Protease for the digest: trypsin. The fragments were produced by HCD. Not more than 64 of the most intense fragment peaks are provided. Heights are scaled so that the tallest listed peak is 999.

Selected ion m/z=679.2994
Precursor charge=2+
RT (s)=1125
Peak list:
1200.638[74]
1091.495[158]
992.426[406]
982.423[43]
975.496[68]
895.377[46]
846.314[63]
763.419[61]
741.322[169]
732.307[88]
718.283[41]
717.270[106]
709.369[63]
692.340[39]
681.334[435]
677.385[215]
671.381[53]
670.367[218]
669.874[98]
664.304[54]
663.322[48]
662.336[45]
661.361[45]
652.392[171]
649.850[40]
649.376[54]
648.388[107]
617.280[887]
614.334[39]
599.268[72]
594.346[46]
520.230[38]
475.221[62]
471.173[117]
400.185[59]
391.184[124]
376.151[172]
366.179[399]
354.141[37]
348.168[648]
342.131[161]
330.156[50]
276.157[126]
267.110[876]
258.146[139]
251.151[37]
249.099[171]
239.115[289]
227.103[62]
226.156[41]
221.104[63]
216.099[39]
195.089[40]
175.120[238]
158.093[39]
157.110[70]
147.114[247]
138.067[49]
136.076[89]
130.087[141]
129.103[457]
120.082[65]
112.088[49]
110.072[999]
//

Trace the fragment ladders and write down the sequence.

Neutral precursor mass: 1356.584 Da, from m/z 679.2994 at charge 2+.

y series, reading in from the C-terminus, initial value water plus a proton (19.018):
y1 147.114: +128.096 = K
y2 276.157: +129.043 = E
y3 391.184: +115.027 = D
y4 520.230: +129.046 = E
y5 617.280: +97.050 = P
y6 732.307: +115.027 = D
y7 895.377: +163.070 = Y
y8 992.426: +97.049 = P
y9 1091.495: +99.069 = V
From the final y ion to the whole peptide (MH+): 266.10 = a mass that would fit E + H

b series, reading in from the N-terminus, initial value a proton (1.007):
b2 267.110: +266.103 = a mass that would fit E + H
b3 366.179: +99.069 = V
b? 741.322: +375.143 = a gap of unknown composition

These singly charged ions give only part of the sequence: {266.103}VPYDPEDEK.

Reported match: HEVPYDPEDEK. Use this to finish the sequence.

The gap of 266.103 is HE, calculated 266.102.
Peptide mass: 1356.583 Da (calculated).

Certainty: 99%
Annotated peaks: {"y1 +K": 147.114, "y2 +E": 276.157, "y3 +D": 391.184, "y4 +E": 520.230, "y5 +P": 617.280, "y6 +D": 732.307, "y7 +Y": 895.377, "y8 +P": 992.426, "y9 +V": 1091.495, "b2 +HE": 267.110, "b3 +V": 366.179, "b6 +PYD": 741.322, "y1-18": 129.103, "y1-17": 130.087, "y2-18": 258.146, "y5-18": 599.268, "b2-18": 249.099, "b3-18": 348.168, "a2": 239.115, "int(PE)": 227.103, "int(DPE)": 342.131, "int(PYD)": 376.151, "int(PEDE)": 471.173, "int(VPYD)": 475.221, "Imm-H": 110.072, "Imm-Y": 136.076}